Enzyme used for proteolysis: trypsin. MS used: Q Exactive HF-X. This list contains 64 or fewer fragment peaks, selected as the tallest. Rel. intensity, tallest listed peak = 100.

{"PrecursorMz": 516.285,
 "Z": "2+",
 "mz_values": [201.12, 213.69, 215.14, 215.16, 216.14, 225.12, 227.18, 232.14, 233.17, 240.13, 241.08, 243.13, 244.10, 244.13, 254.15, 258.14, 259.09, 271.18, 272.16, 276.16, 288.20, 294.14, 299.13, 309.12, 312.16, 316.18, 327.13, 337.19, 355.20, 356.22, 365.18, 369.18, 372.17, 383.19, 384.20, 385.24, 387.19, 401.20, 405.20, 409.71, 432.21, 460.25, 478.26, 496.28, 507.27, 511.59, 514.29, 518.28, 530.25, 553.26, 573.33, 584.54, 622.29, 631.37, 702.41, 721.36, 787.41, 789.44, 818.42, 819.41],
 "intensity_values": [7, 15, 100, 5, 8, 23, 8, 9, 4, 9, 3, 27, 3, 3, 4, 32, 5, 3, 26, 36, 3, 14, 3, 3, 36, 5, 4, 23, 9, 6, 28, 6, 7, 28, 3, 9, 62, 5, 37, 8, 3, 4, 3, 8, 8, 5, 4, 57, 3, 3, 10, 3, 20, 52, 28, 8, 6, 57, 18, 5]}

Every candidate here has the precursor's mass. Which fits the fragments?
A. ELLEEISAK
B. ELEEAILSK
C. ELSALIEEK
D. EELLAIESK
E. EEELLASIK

C, which is ELSALIEEK.

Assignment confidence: 99%
Assigned peaks:
ion	m/z
a2	215.14
b2-H2O	225.12
b2	243.13
internal LSA-H2O	254.15
y2-H2O	258.14
internal LSA	272.16
y2	276.16
b3-H2O	312.16
internal LIE	356.22
b4-H2O	383.19
y3-H2O	387.19
b4	401.20
y3	405.20
b5-H2O	496.28
parent-H2O++	507.27
b5	514.29
y4	518.28
y5	631.37
y6	702.41
y7	789.44